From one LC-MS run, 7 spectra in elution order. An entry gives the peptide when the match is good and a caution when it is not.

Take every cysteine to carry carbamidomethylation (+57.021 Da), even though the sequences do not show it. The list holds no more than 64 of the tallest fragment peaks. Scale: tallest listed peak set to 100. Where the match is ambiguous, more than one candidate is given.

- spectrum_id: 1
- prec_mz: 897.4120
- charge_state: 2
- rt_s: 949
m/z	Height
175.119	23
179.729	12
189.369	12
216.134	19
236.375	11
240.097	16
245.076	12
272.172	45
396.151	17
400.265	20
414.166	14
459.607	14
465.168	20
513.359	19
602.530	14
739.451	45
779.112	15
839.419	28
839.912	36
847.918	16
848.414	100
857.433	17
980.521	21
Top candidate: [Gln->pyro-Glu]-QQSSSSKGDS[Phospho]PELKPR (90%)
Mods: cyclisation to pyroglutamate on the N-terminus and phosphorylation on S10
Measured neutral mass: 1792.809 Da
Identified fragments: 175.119 (y1), 216.134 (int SK), 240.097 (b2), 272.172 (y2), 396.151 (b4-H2O), 400.265 (y3), 414.166 (b4), 513.359 (y4), 739.451 (y6), 848.414 (parent-H3PO4²⁺), 980.521 (y9-H3PO4)

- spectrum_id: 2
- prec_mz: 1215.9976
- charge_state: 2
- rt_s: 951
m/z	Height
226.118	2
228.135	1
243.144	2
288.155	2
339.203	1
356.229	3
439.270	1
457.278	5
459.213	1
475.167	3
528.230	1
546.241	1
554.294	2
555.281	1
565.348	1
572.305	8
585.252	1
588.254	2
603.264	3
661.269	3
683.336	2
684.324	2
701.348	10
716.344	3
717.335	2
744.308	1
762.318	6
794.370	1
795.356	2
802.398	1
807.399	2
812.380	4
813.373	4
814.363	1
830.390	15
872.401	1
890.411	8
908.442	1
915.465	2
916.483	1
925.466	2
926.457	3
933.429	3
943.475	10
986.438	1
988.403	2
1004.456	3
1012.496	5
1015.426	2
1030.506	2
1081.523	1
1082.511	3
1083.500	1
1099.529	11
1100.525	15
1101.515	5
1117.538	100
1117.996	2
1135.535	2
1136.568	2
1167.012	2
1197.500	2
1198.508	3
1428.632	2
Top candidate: LAAGAES[Phospho]PQPASGNS[Phospho]PSEDDRSK (45%); alternatively LAAGAES[Phospho]PQPAS[Phospho]GNSPSEDDRSK (10%)
Measured neutral mass: 2429.981 Da
Identified fragments (best match): 603.264 (y5-NH3), 807.399 (b9-H3PO4), 933.429 (y8), 1167.012 (parent-H3PO4²⁺), 1428.632 (y14-H3PO4)

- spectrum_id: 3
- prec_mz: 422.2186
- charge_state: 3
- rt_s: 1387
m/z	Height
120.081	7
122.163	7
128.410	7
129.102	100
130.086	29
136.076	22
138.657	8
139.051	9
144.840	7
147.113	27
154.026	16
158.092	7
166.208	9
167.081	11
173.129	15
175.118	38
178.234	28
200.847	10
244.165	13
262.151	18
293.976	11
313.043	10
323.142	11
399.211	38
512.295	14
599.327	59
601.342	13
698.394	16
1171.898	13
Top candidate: KTS[Phospho]GLVSLHSR (60%); alternatively KT[Phospho]SGLVSLHSR (40%)
Measured neutral mass: 1263.634 Da
Identified fragments (best match): 158.092 (y1-NH3), 175.118 (y1), 262.151 (y2), 399.211 (y3), 512.295 (y4), 599.327 (y5), 698.394 (y6)

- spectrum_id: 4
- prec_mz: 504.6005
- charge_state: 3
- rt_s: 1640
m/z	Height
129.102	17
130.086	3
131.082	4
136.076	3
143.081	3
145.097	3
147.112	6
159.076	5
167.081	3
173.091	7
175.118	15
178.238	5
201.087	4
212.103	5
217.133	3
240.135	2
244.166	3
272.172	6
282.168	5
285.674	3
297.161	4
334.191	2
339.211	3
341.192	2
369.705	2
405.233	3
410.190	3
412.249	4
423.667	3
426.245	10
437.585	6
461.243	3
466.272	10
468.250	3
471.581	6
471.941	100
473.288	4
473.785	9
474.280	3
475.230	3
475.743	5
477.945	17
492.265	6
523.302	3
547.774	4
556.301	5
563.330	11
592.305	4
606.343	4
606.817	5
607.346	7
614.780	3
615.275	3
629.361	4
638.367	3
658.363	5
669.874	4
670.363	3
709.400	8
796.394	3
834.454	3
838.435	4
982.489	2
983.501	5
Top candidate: RLS[Phospho]EGRGLPPPPR (99%)
Mods: phosphorylation on S3
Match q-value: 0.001
Measured neutral mass: 1510.780 Da
Identified fragments: 175.118 (y1), 272.172 (y2), 282.168 (y5²⁺), 339.211 (b3-H3PO4), 341.192 (b6-H3PO4²⁺), 369.705 (b7-H3PO4²⁺), 426.245 (b8-H3PO4²⁺), 466.272 (y4), 468.250 (b4-H3PO4), 471.941 (parent-H3PO4³⁺), 473.785 (y9²⁺), 475.230 (b8²⁺), 523.302 (b10-H3PO4²⁺), 563.330 (y5), 629.361 (y12-H3PO4²⁺)

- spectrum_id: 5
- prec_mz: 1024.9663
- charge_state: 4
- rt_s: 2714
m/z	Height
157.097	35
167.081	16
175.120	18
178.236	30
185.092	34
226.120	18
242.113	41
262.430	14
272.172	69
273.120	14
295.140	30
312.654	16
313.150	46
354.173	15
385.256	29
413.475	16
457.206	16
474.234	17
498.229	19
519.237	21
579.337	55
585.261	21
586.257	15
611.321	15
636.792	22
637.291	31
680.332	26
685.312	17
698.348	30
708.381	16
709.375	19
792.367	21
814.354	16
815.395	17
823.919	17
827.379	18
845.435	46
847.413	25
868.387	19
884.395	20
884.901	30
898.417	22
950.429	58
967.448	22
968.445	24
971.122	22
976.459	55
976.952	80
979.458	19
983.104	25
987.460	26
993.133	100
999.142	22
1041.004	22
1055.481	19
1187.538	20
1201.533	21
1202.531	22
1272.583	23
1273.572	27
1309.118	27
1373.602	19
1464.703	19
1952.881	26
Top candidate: SPGASGQLEASSPSQGSVEYKPSPSPVDAGDS[Phospho]DHEGHIPR (90%)
Mods: phosphorylation on S32
Measured neutral mass: 4095.836 Da
Identified fragments: 157.097 (a2), 167.081 (b2-H2O), 175.120 (y1), 185.092 (b2), 226.120 (int PGA), 242.113 (b3), 272.172 (y2), 273.120 (int SGQ), 295.140 (b4-H2O), 313.150 (b4), 385.256 (y3), 457.206 (b6), 498.229 (int PGASGQ), 579.337 (y5), 585.261 (b7), 636.792 (y12-H3PO4²⁺), 637.291 (y12-H3PO4²⁺ isotope), 680.332 (b8-H2O), 698.348 (b8), 708.381 (y6), 792.367 (y15-H3PO4²⁺), 827.379 (b9), 845.435 (y7), 884.395 (y17-H3PO4²⁺), 884.901 (y17-H3PO4²⁺ isotope), 898.417 (b10), 967.448 (b11-H2O), 968.445 (b11-NH3), 976.459 (y19-H3PO4²⁺), 1055.481 (b12-NH3), 1201.533 (y11-H3PO4), 1202.531 (y11-H3PO4 isotope), 1272.583 (y12-H3PO4), 1952.881 (b39-H2O²⁺)

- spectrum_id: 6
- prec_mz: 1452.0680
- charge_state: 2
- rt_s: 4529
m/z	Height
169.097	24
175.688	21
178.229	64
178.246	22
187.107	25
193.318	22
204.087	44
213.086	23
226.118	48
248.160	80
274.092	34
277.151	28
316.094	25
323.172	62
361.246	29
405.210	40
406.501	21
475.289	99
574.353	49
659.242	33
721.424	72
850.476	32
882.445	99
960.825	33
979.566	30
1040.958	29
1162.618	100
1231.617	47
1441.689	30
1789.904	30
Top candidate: DVMS[Phospho]DETNNEETES[Phospho]PSQEFVNITK (65%); alternatively DVMSDET[Phospho]NNEETES[Phospho]PSQEFVNITK (15%); alternatively DVMSDETNNEET[Phospho]ES[Phospho]PSQEFVNITK (10%)
Measured neutral mass: 2902.121 Da
Identified fragments (best match): 187.107 (a2), 248.160 (y2), 361.246 (y3), 475.289 (y4), 574.353 (y5), 659.242 (b6-H3PO4), 721.424 (y6), 850.476 (y7), 1162.618 (y10), 1231.617 (y11-H3PO4)

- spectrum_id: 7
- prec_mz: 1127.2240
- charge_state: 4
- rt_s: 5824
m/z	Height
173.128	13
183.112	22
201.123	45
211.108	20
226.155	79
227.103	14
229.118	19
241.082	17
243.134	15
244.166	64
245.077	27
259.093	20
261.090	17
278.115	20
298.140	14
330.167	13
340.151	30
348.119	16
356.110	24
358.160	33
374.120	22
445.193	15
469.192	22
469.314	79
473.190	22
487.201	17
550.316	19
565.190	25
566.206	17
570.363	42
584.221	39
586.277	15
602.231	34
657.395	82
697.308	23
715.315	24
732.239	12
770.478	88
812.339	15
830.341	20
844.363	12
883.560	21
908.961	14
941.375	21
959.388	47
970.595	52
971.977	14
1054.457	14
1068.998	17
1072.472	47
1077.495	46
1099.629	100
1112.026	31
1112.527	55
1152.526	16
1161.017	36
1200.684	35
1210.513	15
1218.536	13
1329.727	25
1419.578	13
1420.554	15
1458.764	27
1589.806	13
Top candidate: EVEEDLDELYDSLEMYNPS[Phospho]DS[Phospho]GPEMEETESILSTPKPK (90%)
Mods: phosphorylation on S19 and phosphorylation on S21
Measured neutral mass: 4504.867 Da
Identified fragments: 201.123 (a2), 211.108 (b2-H2O), 226.155 (y2-H2O), 227.103 (int PE), 229.118 (b2), 241.082 (int EE-H2O), 243.134 (int EL), 244.166 (y2), 245.077 (int ED), 259.093 (int EE), 261.090 (int EM), 278.115 (int YN), 330.167 (a3), 340.151 (b3-H2O), 356.110 (int EED-H2O), 358.160 (b3), 374.120 (int EED), 445.193 (int DSLE), 469.192 (b4-H2O), 469.314 (y4), 473.190 (int VEED), 487.201 (b4), 550.316 (y10²⁺), 570.363 (y5), 584.221 (b5-H2O), 602.231 (b5), 657.395 (y6), 697.308 (b6-H2O), 715.315 (b6), 770.478 (y7), 812.339 (b7-H2O), 830.341 (b7), 883.560 (y8), 941.375 (b8-H2O), 959.388 (b8), 970.595 (y9), 1054.457 (b9-H2O), 1072.472 (b9), 1099.629 (y10), 1161.017 (y21-H3PO4²⁺), 1200.684 (y11), 1329.727 (y12), 1419.578 (b12-H2O), 1458.764 (y13), 1589.806 (y14)

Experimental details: Origin (species): Mus musculus. Sample conditions: strain: C57; material: sensorimotor cortex homogenate; treatment: monomeric alpha-synuclein (control); time: 3 months post-injection; extract: phosphopeptide enrichment (PolyMAC). The enzyme used for digestion was trypsin. The measurements used Orbitrap Fusion Lumos as the mass spectrometer and HCD for fragmentation.